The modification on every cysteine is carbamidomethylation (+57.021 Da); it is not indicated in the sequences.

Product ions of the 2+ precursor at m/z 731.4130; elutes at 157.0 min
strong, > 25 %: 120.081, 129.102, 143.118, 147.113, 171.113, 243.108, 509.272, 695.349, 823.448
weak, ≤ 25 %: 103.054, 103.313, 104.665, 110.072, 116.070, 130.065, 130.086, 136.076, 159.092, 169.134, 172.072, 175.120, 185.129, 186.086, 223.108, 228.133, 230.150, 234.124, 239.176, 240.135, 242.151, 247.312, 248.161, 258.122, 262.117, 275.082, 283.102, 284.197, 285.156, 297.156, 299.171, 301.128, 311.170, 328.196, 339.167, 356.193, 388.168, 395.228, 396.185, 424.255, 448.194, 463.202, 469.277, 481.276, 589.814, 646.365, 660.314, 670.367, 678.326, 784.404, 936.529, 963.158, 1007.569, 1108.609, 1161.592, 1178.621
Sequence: GILGNAIKWNFTK
Confidence: 99%
PTMs: none; Error: -1.7 ppm; Matched intensity: 78%; Bonds covered: 10 of 12; Taxon: Homo sapiens; Measured neutral mass: 1460.811 Da
What each peak is: {"immonium F": 120.08, "y1-H2O+": 129.10, "y1-NH3+": 130.09, "a2+": 143.12, "y1+": 147.11, "immonium W": 159.09, "b2+": 171.11, "internal GN": 172.07, "internal AI": 185.13, "internal NA": 186.09, "y2-H2O+": 230.15, "internal NF-CO": 234.12, "internal GNA": 243.11, "y2+": 248.16, "internal NF": 262.12, "b3+": 284.20, "internal LGN": 285.16, "internal NAI": 299.17, "internal WN": 301.13, "internal LGNA": 356.19, "y3+": 395.23, "internal WNF": 448.19, "y4+": 509.27, "y10++": 589.81, "y11++": 646.37, "y5-NH3+": 678.33, "y5+": 695.35, "y6+": 823.45, "y7+": 936.53, "y8+": 1007.57, "y10-NH3+": 1161.59, "y10+": 1178.62}

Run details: The origin of the sample is Homo sapiens. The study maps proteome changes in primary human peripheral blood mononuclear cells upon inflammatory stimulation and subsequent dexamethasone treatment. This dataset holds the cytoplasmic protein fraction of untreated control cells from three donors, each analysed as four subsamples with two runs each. The sample: material: peripheral blood mononuclear cells; treatment: untreated control; extract: cytoplasmic proteins; method: LC-MS/MS, Q Exactive. Proteolysis was carried out with trypsin. The spectra were recorded with HCD fragmentation.